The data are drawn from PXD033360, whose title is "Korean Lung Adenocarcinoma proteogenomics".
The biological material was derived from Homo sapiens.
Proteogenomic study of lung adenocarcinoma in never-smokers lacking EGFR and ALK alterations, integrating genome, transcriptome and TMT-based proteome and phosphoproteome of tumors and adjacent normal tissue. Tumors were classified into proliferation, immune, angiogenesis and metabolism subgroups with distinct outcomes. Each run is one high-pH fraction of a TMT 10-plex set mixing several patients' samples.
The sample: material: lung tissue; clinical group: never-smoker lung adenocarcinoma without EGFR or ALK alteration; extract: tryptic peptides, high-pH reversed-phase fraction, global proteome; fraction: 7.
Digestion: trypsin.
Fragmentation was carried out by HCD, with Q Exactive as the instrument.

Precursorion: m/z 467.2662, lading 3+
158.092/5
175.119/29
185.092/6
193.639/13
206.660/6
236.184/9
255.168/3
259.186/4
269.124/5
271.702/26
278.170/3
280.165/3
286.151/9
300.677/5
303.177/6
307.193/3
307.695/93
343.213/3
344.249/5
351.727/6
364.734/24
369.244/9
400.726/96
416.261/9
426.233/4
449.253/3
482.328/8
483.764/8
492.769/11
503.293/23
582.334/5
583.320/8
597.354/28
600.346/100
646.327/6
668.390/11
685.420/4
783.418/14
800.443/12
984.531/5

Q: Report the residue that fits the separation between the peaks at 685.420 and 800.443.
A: That is a gap of 115.023, so it matches aspartate (D) (residue mass 115.027).

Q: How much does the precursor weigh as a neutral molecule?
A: 1398.777 Da [(m/z − 1.00728) × 3].

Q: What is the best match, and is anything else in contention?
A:
#1 [TMT6plex]-RLDADPSLQR | very high

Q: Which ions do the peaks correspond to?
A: 158.092 is y1-NH3 | 175.119 is y1 | 185.092 is internal-PS | 193.639 is b1²⁺ | 286.151 is y2-NH3 | 300.677 is y5²⁺ | 303.177 is y2 | 307.695 is b3²⁺ | 343.213 is b4²⁺ | 400.726 is b5²⁺ | 416.261 is y3 | 426.233 is internal-PSLQ | 449.253 is b6²⁺ | 482.328 is b2-NH3 | 483.764 is b7-H2O²⁺ | 492.769 is b7²⁺ | 503.293 is y4 | 582.334 is y5-H2O | 583.320 is y5-NH3 | 597.354 is b3-NH3 | 600.346 is y5 | 668.390 is b4-NH3 | 685.420 is b4 | 783.418 is b5-NH3 | 800.443 is b5 | 984.531 is b7

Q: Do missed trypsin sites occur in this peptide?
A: 1; cleavage was missed after R1.

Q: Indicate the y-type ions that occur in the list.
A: y1, y2, y3, y4 and y5.

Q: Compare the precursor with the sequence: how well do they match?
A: The computed m/z is 467.2667; the error is therefore -1.0 ppm.

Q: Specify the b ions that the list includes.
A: b1, b3, b4, b5, b6 and b7.